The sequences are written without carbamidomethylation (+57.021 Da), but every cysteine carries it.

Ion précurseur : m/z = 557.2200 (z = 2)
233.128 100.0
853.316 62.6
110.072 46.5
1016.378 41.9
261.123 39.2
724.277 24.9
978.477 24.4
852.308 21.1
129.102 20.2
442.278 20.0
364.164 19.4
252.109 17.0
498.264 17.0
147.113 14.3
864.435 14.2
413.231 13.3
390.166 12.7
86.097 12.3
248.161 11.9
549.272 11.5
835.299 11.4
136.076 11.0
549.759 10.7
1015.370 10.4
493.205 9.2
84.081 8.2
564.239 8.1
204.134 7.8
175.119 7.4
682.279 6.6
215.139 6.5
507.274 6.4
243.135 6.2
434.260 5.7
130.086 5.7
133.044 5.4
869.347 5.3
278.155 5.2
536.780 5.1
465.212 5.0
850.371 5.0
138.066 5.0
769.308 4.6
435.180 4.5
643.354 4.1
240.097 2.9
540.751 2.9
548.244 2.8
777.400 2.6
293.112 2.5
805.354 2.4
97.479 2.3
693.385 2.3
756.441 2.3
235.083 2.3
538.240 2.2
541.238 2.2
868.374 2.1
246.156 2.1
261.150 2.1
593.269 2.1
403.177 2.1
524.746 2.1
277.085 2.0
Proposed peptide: PYECAECGK (90%)
Chemical formula: C45H68N12O17S2
Calculated monoisotopic mass: 1112.4267 Da
Error: -1.1 ppm
Intensity explained: 53%
Backbone bonds with an ion: 8 of 8
Precursor neutral mass: 1112.425 Da
Residues whose order the peaks leave open: none
What each peak is:
147.113: y1
204.134: y2
364.164: y3
493.205: y4
564.239: y5
724.277: y6
853.316: y7
1016.378: y8
261.123: b2
390.166: b3
129.102: y1-H2O
130.086: y1-NH3
835.299: y7-H2O
233.128: a2
293.112: internal YE
84.081: imm K-NH3
133.044: imm C(cam)
136.076: imm Y

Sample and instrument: Sample species: Homo sapiens. Experimental condition: strain: U2OS; treatment: hydroxyurea; time: 2 h; extract: His10-SUMO-2 conjugate purification (denaturing). Digestion of the proteins employed trypsin. The fragmentation method was HCD.